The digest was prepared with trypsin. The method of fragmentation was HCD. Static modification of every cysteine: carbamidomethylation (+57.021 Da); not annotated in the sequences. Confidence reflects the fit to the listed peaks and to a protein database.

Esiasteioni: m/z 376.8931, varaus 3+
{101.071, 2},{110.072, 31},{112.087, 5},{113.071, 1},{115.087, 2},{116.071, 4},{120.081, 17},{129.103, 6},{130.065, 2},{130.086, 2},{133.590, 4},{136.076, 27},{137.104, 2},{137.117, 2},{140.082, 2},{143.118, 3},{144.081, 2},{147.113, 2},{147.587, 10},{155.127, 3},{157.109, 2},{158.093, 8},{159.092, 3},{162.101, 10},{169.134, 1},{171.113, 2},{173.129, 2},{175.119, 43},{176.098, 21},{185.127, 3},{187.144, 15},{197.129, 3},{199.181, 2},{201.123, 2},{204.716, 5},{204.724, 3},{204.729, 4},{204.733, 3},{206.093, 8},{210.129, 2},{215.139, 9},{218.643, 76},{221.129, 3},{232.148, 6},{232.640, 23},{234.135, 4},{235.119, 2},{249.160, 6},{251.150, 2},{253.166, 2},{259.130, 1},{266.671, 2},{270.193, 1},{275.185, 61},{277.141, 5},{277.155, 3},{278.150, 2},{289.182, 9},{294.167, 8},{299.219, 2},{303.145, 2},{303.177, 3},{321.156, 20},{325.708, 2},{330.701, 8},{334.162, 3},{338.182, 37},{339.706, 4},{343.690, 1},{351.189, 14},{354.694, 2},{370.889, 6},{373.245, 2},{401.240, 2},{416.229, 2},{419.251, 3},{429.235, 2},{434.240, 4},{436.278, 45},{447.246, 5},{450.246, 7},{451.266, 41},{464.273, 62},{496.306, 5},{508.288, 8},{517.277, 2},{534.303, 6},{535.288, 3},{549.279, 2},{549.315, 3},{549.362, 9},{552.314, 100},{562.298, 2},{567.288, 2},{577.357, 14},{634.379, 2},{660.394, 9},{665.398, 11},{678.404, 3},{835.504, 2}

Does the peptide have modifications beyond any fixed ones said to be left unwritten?
No, none.

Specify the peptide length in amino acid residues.
Residues: 9.

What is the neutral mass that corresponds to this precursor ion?
(m/z − 1.00728) × 3 = 1127.657 Da.

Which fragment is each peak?
- Imm-H, 110.07
- Imm-R-NH3, 112.09
- Imm-Y, 136.08
- int GI-CO, 143.12
- b2(2+), 147.59
- y1-H2O, 157.11
- y1-NH3, 158.09
- int GI, 171.11
- y1, 175.12
- b3(2+), 176.10
- int IT-CO, 187.14
- int IT-H2O, 197.13
- int IT, 215.14
- b4(2+), 232.64
- int LY-CO, 249.16
- b2-NH3, 277.14
- int LY, 277.16
- b5(2+), 289.18
- b2, 294.17
- y2-NH3, 321.16
- b6-H2O(2+), 330.70
- b3-NH3, 334.16
- y2, 338.18
- b6(2+), 339.71
- b3, 351.19
- precursor-H2O(3+), 370.89
- y3-NH3, 434.24
- a4, 436.28
- b4-NH3, 447.25
- y3, 451.27
- b4, 464.27
- y8(2+), 496.31
- y4-H2O, 534.30
- y4-NH3, 535.29
- a5, 549.36
- y4, 552.31
- b5, 577.36
- b6-H2O, 660.39
- y5, 665.40
- b6, 678.40
- y7, 835.50

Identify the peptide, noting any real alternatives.
- HRGIITLYR (confidence 99%)

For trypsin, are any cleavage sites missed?
Yes, 1; the enzyme did not cut after R2.

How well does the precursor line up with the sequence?
The theoretical value, m/z 376.8927, yields a relative error of +1.0 ppm.